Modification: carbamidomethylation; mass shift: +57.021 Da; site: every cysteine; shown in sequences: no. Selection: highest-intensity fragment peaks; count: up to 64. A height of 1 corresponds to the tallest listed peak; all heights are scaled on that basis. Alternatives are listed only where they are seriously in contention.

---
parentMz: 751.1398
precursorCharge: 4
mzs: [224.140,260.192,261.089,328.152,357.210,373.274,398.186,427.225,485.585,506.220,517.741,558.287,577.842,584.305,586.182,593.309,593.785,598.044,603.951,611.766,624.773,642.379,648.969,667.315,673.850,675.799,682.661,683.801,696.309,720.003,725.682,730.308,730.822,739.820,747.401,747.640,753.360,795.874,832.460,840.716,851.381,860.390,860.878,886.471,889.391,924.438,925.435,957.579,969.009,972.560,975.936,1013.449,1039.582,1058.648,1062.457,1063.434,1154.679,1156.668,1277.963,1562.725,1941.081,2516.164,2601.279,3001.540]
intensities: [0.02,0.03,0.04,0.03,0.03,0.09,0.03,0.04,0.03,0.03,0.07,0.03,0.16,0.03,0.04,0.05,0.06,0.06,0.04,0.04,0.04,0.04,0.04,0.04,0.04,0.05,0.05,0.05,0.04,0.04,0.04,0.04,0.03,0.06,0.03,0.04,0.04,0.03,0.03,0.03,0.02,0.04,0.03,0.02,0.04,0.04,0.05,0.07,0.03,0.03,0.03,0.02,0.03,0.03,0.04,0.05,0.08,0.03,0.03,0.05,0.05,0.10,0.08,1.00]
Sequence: RGHIEDCGHWTQIEKPTEVNQILIK
Match confidence: 99%
Elemental formula: C131H209N39O40S; Monoisotopic mass: 3000.5240 Da; Precursor error: +2.0 ppm; Protein: Bifunctional epoxide hydrolase 2 (Ephx2, P34914); Location: 515-539; Protein's organism: Mus musculus; Stretches of unproven order: R1-E5, D6-H9, T11-I13, V19-Q21, I24-K25
Fragment annotation:
- y2, 260.192
- y3, 373.274
- y10, 1154.679
- y10^2+, 577.842
- b5, 593.309
- b9, 1062.457
- b10^2+, 624.773
- b13^2+, 795.874
- b14^2+, 860.390
- b15^2+, 924.438
- b16^3+, 648.969
- b17^3+, 682.661
- b18^3+, 725.682
- b21, 2516.164
- b12-18^2+, 730.308
- b12-17^2+, 730.822
- b14-18^2+, 851.381
- precursor, 3001.540
- internal PTE, 328.152

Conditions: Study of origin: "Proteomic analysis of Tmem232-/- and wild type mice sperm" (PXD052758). Biological source: Mus musculus. The sample: material: sperm from caudal epididymis; time: 8 weeks old; multiplexed genotypes: Tmem232 knockout and wild type. Digest: trypsin. Instrument | timsTOF Pro. The peak lists were processed by MaxQuant, which moves fragments of known charge to their 1+ m/z.